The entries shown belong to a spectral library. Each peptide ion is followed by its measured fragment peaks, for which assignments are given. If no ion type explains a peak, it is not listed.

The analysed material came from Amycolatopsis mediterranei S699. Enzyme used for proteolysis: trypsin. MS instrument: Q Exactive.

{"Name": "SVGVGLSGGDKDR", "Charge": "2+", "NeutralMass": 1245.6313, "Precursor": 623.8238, "MZ": [86.097, 129.102, 143.117, 157.097, 159.112, 171.112, 175.119, 187.107, 214.118, 244.128, 290.145, 301.150, 315.202, 327.201, 343.197, 367.673, 372.223, 382.207, 400.220, 418.239, 424.216, 452.727, 495.292, 502.259, 521.764, 530.771, 580.306, 590.293, 614.816, 647.309, 717.318, 734.342, 830.390, 847.427, 886.434, 887.426, 904.446, 1003.517, 1043.515, 1060.535, 1072.518], "ab": [0.06, 0.29, 0.05, 0.05, 0.64, 0.04, 0.22, 0.30, 0.10, 0.56, 0.02, 0.03, 0.21, 0.03, 0.07, 0.08, 0.02, 0.11, 0.04, 0.19, 0.07, 0.25, 0.03, 0.11, 0.03, 0.42, 0.05, 0.05, 0.07, 0.28, 0.02, 0.74, 0.06, 0.21, 0.05, 0.05, 1.00, 0.07, 0.02, 0.38, 0.03], "label": ["imm(L/I)", "internal VG-CO", "internal GL-CO", "internal VG", "a2", "internal GL", "y1", "b2", "internal GVG", "b3", "y2", "internal GDK", "a4", "internal GVGL", "b4", "y7²⁺", "a5", "b5-H2O", "b5", "y3", "y8²⁺", "y9²⁺", "b6-H2O", "y10²⁺", "y11-H2O²⁺", "y11²⁺", "y12²⁺", "y5", "parent-H2O²⁺", "y6", "y7-NH3", "y7", "y8-NH3", "y8", "y9-H2O", "y9-NH3", "y9", "y10", "y11-NH3", "y11", "b12"]}
How sure: high, 99%